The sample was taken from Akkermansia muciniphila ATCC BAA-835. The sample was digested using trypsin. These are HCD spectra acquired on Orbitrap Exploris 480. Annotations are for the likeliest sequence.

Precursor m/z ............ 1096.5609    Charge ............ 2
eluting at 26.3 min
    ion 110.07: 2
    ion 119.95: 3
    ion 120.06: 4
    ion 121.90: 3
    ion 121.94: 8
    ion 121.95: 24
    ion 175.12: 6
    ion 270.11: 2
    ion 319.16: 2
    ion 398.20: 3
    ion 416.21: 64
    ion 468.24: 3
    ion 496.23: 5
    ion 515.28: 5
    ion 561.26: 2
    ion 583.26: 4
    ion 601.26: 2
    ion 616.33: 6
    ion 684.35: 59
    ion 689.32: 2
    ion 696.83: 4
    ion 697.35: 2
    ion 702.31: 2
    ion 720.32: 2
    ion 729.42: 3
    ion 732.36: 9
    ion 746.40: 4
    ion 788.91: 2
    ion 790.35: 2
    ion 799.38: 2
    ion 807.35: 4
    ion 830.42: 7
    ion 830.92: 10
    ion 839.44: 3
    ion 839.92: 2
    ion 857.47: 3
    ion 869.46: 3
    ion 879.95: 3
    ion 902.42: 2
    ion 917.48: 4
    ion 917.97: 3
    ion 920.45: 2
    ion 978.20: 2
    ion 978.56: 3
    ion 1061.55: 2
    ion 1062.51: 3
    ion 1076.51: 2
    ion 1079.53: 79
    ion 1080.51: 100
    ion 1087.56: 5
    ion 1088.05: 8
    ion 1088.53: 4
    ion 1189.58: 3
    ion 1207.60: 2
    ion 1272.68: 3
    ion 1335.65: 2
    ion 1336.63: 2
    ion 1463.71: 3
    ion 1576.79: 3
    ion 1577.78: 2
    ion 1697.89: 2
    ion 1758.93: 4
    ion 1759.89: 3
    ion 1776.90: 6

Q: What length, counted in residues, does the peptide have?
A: 21 amino acid residues.

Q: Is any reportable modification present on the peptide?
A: No modification to report.

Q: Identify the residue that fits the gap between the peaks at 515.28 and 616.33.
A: The step is 101.05; threonine (T) has residue mass 101.05 and matches it.

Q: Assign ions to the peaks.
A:
319.16 y3 +GDK
416.21 y4 +P
515.28 y5 +V
616.33 y6 +T
729.42 y7 +L
857.47 y9 +GA
1272.68 y13
917.48 y18++
496.23 b4
583.26 b5 +S
720.32 b6 +H
807.35 b7 +S
920.45 b8 +I
1207.60 b11 +SSL
1335.65 b12 +Q
696.83 b13++ +G
1463.71 b14 +A
732.36 b14++
1576.79 b15 +L
788.91 b15++
839.44 b16++ +T
1776.90 b17 +V
398.20 y4-H2O
702.31 b6-H2O
902.42 b8-H2O
1076.51 b10-H2O
1189.58 b11-H2O
830.42 b16-H2O++
830.92 b16-NH3++
1758.93 b17-H2O
1759.89 b17-NH3
879.95 b17-H2O++
468.24 a4
1087.56 precursor-H2O++
1088.05 precursor-NH3++
270.11 int. PGD
110.07 Imm-H

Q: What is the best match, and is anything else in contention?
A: MNLHSHSISSLQGALTVPGDK
P(correct): 99%